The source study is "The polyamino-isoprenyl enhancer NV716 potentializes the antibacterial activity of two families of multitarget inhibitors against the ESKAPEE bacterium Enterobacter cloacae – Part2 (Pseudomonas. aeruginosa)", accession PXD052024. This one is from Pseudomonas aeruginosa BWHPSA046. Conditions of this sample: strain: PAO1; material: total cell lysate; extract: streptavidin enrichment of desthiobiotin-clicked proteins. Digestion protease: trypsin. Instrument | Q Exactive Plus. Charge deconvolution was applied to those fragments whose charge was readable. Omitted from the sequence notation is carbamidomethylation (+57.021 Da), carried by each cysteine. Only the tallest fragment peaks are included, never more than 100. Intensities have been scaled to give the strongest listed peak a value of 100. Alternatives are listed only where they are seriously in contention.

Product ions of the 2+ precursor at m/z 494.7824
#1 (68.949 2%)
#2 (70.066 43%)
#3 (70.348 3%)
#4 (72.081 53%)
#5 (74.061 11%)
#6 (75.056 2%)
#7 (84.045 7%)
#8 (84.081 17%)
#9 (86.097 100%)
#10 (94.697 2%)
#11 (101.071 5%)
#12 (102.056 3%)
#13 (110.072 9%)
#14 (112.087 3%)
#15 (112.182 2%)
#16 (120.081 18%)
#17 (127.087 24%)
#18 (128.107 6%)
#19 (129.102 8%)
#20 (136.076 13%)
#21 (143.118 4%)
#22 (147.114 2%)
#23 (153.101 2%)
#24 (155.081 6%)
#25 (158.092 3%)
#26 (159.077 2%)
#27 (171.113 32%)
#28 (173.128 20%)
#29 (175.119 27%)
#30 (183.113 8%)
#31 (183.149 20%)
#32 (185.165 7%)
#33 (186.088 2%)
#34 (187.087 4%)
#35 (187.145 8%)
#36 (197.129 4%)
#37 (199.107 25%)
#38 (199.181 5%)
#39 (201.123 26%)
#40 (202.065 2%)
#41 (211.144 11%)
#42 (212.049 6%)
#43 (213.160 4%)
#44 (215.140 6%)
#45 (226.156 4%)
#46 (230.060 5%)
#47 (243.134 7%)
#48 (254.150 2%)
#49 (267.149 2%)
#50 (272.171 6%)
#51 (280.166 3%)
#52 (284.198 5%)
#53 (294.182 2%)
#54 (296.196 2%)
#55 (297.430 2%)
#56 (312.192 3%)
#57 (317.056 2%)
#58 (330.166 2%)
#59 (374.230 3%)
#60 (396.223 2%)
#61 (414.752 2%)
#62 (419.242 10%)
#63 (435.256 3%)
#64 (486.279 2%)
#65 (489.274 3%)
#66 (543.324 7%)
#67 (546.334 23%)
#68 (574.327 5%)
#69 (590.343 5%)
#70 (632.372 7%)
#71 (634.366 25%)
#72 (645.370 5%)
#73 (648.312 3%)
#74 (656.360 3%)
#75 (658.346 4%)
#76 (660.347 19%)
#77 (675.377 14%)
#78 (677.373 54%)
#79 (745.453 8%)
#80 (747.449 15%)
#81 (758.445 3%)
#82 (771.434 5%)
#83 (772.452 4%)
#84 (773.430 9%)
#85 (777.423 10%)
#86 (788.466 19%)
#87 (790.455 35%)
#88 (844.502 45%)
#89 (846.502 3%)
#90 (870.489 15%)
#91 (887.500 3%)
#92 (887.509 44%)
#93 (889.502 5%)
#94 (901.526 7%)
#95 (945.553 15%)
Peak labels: 86.097: immonium L/I; 677.373: y5; 887.509: y7; 70.066: immonium P; 790.455: y6; 171.113: a2; 175.119: y1; 201.123: LS internal; 199.107: b2; 173.128: LS-CO internal; 183.149: PL-CO internal; 660.347: y5-NH3; 120.081: immonium F; 870.489: y7-NH3; 211.144: PL internal; 74.061: a1; 419.242: y3; 773.430: y6-NH3; 183.113: LS-H2O internal; 272.171: y2; 284.198: a3; 590.343: y4; 772.452: y6-H2O; 158.092: y1-NH3; 435.256: y7-H2O++; 112.087: immonium R-NH3; 312.192: b3; 294.182: b3-H2O
Assignment: TPLSK[+43.0058]FPR
Conf.: 0.90
Modifications: carbamylation on K5
Chemical formula: C45H73N13O12
Precursor error: +0.1 ppm
Intensity explained: 53%
Backbone bonds with an ion: 7 of 7
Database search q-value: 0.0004
Source protein: DNA gyrase subunit A (gyrA, P48372)
Protein positions: 800-807
Organism: Pseudomonas aeruginosa